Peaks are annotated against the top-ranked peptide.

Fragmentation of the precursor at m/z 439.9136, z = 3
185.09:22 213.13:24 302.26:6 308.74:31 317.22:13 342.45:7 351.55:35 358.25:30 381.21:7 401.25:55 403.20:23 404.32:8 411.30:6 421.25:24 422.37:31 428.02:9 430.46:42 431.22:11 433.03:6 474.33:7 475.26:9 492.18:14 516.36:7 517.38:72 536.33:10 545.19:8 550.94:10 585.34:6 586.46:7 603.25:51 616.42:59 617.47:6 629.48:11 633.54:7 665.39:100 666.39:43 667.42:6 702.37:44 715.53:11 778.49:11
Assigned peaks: 317.22: y3 +VAK, 430.46: y4 +L, 517.38: y5 +S, 616.42: y6 +V, 308.74: y6++, 715.53: y7 +V, 358.25: y7++, 403.20: b4, 474.33: b5 +A, 603.25: b6 +E, 302.26: b6++, 702.37: b7 +V, 351.55: b7++, 401.25: b8++ +V, 550.94: b11++ +SLV, 586.46: b12++ +A, 536.33: y11-H2O++, 585.34: b6-H2O, 404.32: b4 iso1, 617.47: y6 iso1
ID: LDSSAEVVSLVAK
Estimated confidence: firm, 99%
Modifications: none; Formula: C57H100N14O21; Calculated monoisotopic mass: 1316.7187 Da; Explained intensity: 59%; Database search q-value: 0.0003; Order not shown by the fragments: L1-S4

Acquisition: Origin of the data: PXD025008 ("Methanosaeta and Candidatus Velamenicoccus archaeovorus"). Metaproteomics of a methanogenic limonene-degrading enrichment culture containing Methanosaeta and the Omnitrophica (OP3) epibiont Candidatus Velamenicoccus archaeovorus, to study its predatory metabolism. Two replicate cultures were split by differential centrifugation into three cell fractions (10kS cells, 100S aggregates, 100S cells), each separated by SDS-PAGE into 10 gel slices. Recorded for this sample: run type: fraction series; organism: Methanosaeta and Candidatus Velamenicoccus archaeovorus (enrichment culture); material: cells; medium: methanogenic medium with limonene as carbon source; extract: 10 000 S pellet (10kS cells); fraction: gel slice 10. Digestion of the proteins employed trypsin. Acquired on LTQ Orbitrap Velos with CID. Fragment tolerance: 0.5 m/z.